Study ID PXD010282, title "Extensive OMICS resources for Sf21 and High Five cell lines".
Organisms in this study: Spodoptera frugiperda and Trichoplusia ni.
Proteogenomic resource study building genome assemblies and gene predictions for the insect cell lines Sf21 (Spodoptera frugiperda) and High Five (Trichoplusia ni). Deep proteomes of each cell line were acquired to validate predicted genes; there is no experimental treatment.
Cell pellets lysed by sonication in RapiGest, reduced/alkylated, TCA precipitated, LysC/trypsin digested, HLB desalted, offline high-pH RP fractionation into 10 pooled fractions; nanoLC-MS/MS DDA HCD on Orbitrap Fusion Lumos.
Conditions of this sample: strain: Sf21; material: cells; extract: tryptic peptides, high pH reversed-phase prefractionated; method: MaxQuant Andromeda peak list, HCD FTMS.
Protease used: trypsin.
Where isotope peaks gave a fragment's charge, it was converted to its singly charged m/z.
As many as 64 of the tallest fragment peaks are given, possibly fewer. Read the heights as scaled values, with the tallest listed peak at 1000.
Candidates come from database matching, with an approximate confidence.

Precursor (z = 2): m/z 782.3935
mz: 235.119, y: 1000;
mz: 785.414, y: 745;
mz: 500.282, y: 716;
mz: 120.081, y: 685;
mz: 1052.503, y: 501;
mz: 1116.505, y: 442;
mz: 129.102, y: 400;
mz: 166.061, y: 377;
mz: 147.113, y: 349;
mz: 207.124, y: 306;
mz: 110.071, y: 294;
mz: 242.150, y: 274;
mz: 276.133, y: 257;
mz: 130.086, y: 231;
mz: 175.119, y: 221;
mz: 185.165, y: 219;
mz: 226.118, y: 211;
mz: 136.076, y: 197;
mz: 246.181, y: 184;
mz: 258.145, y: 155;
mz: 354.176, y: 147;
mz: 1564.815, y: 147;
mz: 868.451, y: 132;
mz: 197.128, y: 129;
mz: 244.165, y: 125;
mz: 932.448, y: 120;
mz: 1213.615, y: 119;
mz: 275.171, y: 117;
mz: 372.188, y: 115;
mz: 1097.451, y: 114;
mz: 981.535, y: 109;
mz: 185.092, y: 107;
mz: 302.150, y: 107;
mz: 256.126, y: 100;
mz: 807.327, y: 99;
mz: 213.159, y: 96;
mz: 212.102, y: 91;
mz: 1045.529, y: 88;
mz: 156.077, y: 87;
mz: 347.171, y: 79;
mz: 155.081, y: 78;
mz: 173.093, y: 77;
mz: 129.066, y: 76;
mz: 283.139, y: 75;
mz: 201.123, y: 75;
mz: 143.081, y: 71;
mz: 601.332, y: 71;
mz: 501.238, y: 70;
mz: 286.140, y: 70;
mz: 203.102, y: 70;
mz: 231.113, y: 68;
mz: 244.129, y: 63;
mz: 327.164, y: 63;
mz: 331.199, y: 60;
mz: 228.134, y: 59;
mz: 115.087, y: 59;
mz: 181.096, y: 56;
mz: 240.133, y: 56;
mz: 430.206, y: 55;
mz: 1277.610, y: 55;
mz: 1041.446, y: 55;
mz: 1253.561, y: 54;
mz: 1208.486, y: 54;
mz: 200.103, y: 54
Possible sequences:
1) GAFATALM(+15.99)PSTPQQK (0.99)
Precursor error: -2.4 ppm
Intensity explained: 43%
Protein match: CCR4-NOT transcription complex subunit 1 (SFRICE_012467, A0A2H1WND9)
Position in protein: 1439-1453
Organism: Spodoptera frugiperda
Measured neutral mass: 1562.772 Da
Residues the ladder does not order: G1-A2, T5-A6, P9-S10, P12-Q13
Peak annotations: 147.113 [y1], 275.171 [y2], 500.282 [y4], 601.332 [y5], 785.414 [y7], 932.448 [y8], 1045.529 [y9], 129.066 [b2], 276.133 [b3], 347.171 [b4], 129.102 [y1-H2O], 130.086 [y1-NH3], 258.145 [y2-NH3], 868.451 [y8-CH4SO], 981.535 [y9-CH4SO], 430.206 [b5-H2O], 226.118 [int(ATA-H2O)], 244.129 [int(ATA)], 286.140 [int(PST)], 327.164 [int(TPQ)], 354.176 [int(PQQ)], 120.081 [Imm-F]